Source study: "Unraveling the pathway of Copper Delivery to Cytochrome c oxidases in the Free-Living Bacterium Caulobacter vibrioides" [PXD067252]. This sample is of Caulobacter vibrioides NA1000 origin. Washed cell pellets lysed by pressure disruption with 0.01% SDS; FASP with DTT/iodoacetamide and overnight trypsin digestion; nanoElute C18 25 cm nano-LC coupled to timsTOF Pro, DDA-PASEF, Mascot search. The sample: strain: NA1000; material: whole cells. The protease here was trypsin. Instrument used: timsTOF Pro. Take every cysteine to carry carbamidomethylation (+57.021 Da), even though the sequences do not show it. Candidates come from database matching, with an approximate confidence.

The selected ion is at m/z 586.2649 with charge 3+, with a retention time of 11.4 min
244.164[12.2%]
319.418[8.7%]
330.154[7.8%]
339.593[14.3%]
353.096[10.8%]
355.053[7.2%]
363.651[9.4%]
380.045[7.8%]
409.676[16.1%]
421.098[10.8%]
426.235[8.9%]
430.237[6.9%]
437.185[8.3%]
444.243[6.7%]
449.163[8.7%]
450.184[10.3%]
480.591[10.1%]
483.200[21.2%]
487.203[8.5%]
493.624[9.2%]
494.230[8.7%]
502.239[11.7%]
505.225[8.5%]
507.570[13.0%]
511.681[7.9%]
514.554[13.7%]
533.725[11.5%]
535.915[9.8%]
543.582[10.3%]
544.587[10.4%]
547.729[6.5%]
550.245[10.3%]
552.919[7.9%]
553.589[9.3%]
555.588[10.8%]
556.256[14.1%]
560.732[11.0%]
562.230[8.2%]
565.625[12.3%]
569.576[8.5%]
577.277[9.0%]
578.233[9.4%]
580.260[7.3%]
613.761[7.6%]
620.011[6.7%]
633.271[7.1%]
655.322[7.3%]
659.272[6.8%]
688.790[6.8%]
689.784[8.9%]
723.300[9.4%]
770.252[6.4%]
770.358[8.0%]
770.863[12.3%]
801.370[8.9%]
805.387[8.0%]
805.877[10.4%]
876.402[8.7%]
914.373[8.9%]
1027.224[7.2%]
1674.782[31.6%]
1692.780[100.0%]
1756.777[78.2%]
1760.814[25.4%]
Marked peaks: y2 at 244.164 | y4 at 444.243 | y15++ at 805.387 | b4 at 449.163 | b6 at 723.300 | y4-H2O at 426.235 | y11-H2O++ at 577.277 | p-H2O+++ at 580.260 | p at 1756.777
Top hit: M[Oxidation]ATEHHGTTETTEAPK
Probability correct: 0.90
Modifications: oxidation on M1
Molecular formula: C71H113N21O29S
Monoisotopic mass: 1755.7734 Da
Mass error: -0.3 ppm
Intensity explained: 18%
Bonds covered: 5 of 15
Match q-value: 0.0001
Taxon: Caulobacter vibrioides
Observed mass: 1755.773 Da
Stretches of unproven order: A2-E4, G7-T12, E13-A14, P15-K16